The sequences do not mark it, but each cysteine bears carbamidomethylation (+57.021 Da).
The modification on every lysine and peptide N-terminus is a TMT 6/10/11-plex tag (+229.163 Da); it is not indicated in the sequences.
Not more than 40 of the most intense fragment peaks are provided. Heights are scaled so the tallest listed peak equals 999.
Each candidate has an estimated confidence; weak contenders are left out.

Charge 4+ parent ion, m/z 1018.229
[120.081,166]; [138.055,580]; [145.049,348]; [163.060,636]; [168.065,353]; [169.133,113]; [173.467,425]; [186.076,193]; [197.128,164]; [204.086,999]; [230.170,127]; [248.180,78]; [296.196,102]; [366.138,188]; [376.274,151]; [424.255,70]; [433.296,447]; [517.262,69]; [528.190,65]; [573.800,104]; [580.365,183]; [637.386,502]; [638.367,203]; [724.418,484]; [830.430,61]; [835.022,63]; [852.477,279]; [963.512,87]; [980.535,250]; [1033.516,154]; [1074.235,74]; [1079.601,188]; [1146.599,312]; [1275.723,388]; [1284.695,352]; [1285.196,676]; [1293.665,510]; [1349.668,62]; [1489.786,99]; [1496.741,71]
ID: unassigned

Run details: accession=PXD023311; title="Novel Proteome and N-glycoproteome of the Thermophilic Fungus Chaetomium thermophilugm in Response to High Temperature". The specimen is from Thermochaetoides thermophila. Sample conditions: strain: CGMCC 3.17990; material: mycelium; medium: CCM medium; time: 3 days growth; temperature: 30, 50 and 55 °C mixed in one TMT set; fraction: 15. The peptides come from proteins digested with trypsin. Acquisition: HCD on Q Exactive Plus.